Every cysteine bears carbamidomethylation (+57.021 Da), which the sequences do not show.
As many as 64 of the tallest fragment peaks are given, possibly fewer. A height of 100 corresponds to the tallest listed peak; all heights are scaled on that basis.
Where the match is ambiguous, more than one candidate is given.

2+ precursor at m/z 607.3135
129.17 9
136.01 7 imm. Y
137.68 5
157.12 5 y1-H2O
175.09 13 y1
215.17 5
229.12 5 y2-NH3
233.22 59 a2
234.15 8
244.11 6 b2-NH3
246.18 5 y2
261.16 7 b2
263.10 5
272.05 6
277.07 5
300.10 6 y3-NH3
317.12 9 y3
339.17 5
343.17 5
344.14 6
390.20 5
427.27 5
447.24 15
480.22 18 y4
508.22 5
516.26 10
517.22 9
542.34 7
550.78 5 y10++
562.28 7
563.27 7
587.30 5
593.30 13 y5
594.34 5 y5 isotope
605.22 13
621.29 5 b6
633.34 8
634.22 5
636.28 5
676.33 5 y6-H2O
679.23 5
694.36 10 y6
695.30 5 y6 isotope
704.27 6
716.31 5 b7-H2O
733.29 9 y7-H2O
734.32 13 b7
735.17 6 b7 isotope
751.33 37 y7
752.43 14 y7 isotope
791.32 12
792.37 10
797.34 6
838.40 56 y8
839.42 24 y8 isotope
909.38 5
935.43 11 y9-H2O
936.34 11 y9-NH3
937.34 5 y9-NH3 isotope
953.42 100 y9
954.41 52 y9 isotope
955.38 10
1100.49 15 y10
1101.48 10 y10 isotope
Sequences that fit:
1. LFN(+0.98)SGTLYAAR (almost certain, 98%)
Formula: C55H84N14O17
Calculated mass: 1212.6139 Da
Precursor mass error: -1.2 ppm
Taxon: Trichodesmium erythraeum
Observed mass: 1212.612 Da

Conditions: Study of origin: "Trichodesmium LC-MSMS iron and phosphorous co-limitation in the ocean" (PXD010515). Sample organism: Trichodesmium erythraeum IMS101. The sample: strain: IMS101. The digest was prepared with trypsin. The instrument used was Orbitrap Fusion. MS2 resolution: low (0.5 m/z tolerance).